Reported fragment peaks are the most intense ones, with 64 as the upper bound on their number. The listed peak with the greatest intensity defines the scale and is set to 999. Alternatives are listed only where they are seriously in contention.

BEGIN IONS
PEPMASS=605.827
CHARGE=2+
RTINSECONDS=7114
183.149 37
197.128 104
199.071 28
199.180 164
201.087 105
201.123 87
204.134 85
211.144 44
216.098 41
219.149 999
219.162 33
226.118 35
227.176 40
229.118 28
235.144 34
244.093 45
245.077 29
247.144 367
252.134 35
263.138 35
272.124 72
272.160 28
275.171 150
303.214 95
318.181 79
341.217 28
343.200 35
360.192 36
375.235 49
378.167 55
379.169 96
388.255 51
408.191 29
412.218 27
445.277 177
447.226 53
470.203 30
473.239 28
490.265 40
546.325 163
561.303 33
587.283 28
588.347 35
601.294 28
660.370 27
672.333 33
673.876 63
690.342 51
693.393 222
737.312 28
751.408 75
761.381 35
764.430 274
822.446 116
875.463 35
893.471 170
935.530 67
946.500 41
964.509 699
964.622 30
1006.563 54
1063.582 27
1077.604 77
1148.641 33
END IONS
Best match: FVAEAFTGLAGK (confidence 0.99)
Modifications: none; Chemical formula: C57H87N13O16; Calculated mass: 1209.6394 Da; Explained intensity: 64%; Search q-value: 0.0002; Protein: ATP synthase subunit beta 2 (atpD2, Q8KAC9); Species: Chlorobaculum tepidum; Specificity: one end was not made by the enzyme
Assignments:
201.087 int AE
204.134 y2
219.149 a2
247.144 b2
272.124 int AEA
272.160 int TGL
275.171 y3
318.181 b3
343.200 int TGLA
388.255 y4
445.277 y5
447.226 b4
546.325 y6
693.393 y7
764.430 y8
875.463 y9-H2O
893.471 y9
946.500 y10-H2O
964.509 y10
1063.582 y11

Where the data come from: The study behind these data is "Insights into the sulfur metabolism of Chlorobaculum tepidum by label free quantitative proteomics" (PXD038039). The sample was obtained from Chlorobaculum tepidum TLS. Sample details: material: whole cell lysate; time: 20 hours post incubation. The protease used was trypsin. Fragmentation method: HCD.